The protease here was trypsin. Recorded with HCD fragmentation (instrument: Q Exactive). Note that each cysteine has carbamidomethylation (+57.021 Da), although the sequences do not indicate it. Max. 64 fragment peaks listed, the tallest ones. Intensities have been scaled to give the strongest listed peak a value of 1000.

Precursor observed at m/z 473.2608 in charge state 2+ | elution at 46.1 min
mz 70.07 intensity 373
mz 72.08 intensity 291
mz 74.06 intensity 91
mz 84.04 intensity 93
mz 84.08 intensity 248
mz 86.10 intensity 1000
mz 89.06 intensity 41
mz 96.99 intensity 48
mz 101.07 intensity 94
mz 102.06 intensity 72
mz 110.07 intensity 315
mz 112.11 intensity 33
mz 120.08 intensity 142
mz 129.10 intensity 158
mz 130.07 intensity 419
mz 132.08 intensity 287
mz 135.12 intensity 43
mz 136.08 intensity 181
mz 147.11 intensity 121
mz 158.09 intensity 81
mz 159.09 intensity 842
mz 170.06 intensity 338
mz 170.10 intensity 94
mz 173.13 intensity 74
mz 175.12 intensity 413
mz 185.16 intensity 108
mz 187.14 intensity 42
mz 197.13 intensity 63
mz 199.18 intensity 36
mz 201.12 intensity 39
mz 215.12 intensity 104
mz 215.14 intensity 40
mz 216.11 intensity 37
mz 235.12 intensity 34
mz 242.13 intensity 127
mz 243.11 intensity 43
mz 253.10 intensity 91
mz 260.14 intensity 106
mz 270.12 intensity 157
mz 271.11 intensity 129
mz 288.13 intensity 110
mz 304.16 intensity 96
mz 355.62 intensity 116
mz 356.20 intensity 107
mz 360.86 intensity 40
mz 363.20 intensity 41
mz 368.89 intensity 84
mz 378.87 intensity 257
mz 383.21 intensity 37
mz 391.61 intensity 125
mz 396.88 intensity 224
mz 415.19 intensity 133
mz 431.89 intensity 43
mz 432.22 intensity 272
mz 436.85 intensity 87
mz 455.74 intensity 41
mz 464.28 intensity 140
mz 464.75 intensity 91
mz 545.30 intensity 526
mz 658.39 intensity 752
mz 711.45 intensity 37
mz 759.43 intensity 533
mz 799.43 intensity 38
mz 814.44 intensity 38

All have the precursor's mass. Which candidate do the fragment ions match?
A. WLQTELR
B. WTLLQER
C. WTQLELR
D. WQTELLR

B - WTLLQER.

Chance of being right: 99%
Peak labels:
74.06  imm(T)
84.04  imm(E-H2O)
86.10  imm(L/I)
101.07  imm(Q)
102.06  imm(E)
158.09  y1-NH3
159.09  imm(W)
175.12  y1
187.14  internal TL-CO
197.13  internal TL-H2O
215.14  internal TL
260.14  a2
270.12  b2-H2O
288.13  b2
304.16  y2
383.21  b3-H2O
415.19  y3-NH3
432.22  y3
464.75  precursor-NH3++
545.30  y4
658.39  y5
759.43  y6